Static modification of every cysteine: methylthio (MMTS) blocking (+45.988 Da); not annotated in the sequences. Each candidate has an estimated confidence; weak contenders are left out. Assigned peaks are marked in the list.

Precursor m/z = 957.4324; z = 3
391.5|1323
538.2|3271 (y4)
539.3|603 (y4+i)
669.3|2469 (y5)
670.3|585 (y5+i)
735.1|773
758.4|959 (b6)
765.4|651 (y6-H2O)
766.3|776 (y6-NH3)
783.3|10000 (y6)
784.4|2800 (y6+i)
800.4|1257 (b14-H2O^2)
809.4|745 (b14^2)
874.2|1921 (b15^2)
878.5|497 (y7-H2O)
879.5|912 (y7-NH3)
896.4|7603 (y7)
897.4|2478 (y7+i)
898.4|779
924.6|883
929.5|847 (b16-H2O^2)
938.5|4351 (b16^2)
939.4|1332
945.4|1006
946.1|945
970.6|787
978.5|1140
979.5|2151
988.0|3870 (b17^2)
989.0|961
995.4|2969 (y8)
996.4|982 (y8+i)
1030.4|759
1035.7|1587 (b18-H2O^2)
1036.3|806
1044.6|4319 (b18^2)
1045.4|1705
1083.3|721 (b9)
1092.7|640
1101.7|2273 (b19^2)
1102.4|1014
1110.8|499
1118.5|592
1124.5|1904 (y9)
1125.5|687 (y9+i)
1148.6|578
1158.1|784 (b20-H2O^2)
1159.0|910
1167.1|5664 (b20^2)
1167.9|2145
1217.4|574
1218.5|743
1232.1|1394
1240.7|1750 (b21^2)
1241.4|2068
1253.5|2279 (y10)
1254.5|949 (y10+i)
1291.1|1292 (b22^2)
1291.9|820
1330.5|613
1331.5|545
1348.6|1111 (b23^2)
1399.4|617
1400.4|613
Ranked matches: {"FYFGDKPLDMNASMEEVINMFTDR": "99%"}
Calculated monoisotopic mass: 2869.2761 Da
Precursor mass error: -0.3 ppm
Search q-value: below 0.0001
Source protein: Carboxylic ester hydrolase (BEMITA_LOCUS12738, A0A9P0ALL6)
Location: 383-406
Protein's organism: Bemisia tabaci

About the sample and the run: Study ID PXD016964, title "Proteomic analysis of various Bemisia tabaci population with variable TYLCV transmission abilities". Sample: Bemisia tabaci. Recorded for this sample: material: whole adult insects; medium: cotton seedlings. Cleaved with trypsin. The measurements were made on LTQ Orbitrap Velos. Fragment m/z values are accurate only to about 0.5.